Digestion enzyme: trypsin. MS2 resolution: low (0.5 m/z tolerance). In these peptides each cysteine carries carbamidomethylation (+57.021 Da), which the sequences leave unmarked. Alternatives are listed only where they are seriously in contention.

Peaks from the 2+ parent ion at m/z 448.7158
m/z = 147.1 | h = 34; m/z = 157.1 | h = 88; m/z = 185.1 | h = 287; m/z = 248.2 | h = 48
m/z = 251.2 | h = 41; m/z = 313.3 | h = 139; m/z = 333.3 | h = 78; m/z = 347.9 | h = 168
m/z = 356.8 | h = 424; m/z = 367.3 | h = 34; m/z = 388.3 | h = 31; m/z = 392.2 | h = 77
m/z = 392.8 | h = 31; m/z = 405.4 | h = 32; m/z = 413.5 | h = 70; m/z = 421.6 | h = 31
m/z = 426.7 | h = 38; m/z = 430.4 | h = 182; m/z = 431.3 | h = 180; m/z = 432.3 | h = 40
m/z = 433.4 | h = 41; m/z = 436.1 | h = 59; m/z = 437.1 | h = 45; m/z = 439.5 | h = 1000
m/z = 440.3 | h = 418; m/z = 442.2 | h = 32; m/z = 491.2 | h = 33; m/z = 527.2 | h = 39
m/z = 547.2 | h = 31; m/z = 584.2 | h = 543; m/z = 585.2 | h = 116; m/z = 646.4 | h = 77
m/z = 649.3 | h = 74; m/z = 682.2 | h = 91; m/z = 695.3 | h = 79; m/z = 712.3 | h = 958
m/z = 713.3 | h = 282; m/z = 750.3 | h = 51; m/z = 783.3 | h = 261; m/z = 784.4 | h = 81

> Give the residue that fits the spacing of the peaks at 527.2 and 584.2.
Observed difference: 57.0. Matching residue: glycine (G). Residue mass: 57.0.

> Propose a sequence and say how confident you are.
IAQGCGYK
Assignment confidence: 0.90

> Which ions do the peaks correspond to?
439.5  precursor-H2O++
712.3  y6
584.2  y5
356.8  y6++
185.1  b2
713.3  y6 isotope
783.3  y7
313.3  b3
585.2  y5 isotope
157.1  a2
784.4  y7 isotope
695.3  y6-NH3
392.2  y7++
750.3  b7
527.2  y4
367.3  y3
147.1  y1

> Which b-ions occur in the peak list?
b2, b3 and b7.

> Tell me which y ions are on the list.
y1, y3, y4, y5, y6 and y7.

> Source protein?
2-hydroxyacyl-CoA lyase 2 (A0A8W8MXH2), residues 392 to 399 (other genes whose proteins hold it: 2).

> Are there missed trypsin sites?
Missed sites: 0.